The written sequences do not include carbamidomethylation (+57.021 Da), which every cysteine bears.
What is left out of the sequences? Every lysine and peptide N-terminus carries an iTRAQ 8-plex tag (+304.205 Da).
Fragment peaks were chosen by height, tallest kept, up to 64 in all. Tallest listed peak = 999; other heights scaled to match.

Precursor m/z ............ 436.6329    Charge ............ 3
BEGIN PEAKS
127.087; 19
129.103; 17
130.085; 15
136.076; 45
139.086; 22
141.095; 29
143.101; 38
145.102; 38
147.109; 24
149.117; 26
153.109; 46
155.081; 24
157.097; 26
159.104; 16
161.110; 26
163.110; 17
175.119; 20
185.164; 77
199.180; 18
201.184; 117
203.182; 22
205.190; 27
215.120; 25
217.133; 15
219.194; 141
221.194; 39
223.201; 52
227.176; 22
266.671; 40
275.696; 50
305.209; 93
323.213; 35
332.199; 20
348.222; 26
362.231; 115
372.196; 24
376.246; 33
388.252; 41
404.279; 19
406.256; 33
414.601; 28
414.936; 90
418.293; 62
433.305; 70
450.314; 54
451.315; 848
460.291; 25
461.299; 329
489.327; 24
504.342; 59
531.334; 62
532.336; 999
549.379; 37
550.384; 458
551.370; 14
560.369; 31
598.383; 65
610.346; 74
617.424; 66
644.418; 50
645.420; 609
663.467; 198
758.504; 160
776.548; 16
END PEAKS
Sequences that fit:
#1 GVAILVK, probability 99%
PTMs: only the fixed ones; Formula: C47[13C]14H110N14[15N]2O14; Bonds covered: 6 of 6; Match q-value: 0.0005; Taxon: Phaeodactylum tricornutum
Ion assignments:
IL-CO internal 199.180
IL internal 227.176
y2²⁺ 275.696
whole tag 305.209
b1 362.231
a2 433.305
y1 451.315
b2 461.299
a3 504.342
b3 532.336
y2 550.384
a4 617.424
b4 645.420
y3 663.467
b5 758.504
y4 776.548

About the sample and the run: Sample organism: Phaeodactylum tricornutum. Sample details: material: cells. The peptides result from digestion with trypsin. The instrument used was LTQ Orbitrap Velos.